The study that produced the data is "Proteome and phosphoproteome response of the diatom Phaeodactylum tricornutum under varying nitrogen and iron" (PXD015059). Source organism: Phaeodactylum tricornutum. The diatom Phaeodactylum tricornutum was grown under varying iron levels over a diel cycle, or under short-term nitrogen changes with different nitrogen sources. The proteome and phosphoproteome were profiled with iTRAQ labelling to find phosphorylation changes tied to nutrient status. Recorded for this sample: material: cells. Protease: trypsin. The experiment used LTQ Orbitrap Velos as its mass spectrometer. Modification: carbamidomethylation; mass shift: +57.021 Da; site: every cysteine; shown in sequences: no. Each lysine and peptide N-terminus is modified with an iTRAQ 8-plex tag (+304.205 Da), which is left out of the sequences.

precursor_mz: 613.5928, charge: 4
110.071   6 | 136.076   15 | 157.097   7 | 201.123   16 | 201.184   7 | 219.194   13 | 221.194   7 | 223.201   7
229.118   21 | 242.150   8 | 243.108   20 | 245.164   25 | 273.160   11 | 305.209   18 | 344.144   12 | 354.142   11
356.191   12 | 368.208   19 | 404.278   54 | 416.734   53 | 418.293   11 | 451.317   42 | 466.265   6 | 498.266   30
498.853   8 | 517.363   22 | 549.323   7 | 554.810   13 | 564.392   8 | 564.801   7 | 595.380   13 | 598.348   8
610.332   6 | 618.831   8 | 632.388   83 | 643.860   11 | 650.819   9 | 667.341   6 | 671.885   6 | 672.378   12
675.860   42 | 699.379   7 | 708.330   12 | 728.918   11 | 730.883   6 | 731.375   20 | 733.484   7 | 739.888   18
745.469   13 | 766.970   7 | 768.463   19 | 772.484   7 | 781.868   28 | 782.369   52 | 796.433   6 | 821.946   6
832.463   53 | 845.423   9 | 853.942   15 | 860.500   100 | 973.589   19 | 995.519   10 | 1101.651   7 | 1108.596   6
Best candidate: VLDIDLQNQLYPHM(ox)K
Probability: 99%
Modifications: oxidation on M14; Elemental formula: C96[13C]14H179N27[15N]2O31S; Calculated monoisotopic mass: 2450.3453 Da; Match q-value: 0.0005; Species: Phaeodactylum tricornutum; Neutral mass: 2450.342 Da; Residues the ladder does not order: none
Peak identities: b5 at 860.500, b3 at 632.388, b1 at 404.278, y4(2+) at 416.734, y4 at 832.463, y1 at 451.317, y8(2+) at 675.860, y5(2+) at 498.266, b2 at 517.363, LD internal at 229.118, QN internal at 243.108, y9-17(2+) at 731.375, y3(2+) at 368.208, b6 at 973.589, y4-64 at 768.463, whole tag at 305.209, y9(2+) at 739.888, LD-28 internal at 201.123, y11(2+) at 853.942, immonium Y at 136.076, y6(2+) at 554.810, b4 at 745.469, LQN internal at 356.191, DID internal at 344.144, y8-64(2+) at 643.860, y5 at 995.519, y11-17(2+) at 845.423, y7(2+) at 618.831, LQ internal at 242.150, y2 at 598.348, b7 at 1101.651, y8-17(2+) at 667.341, y6 at 1108.596, y7-17(2+) at 610.332, y11-64(2+) at 821.946, immonium H at 110.071, y10(2+) at 796.433, y5-64(2+) at 466.265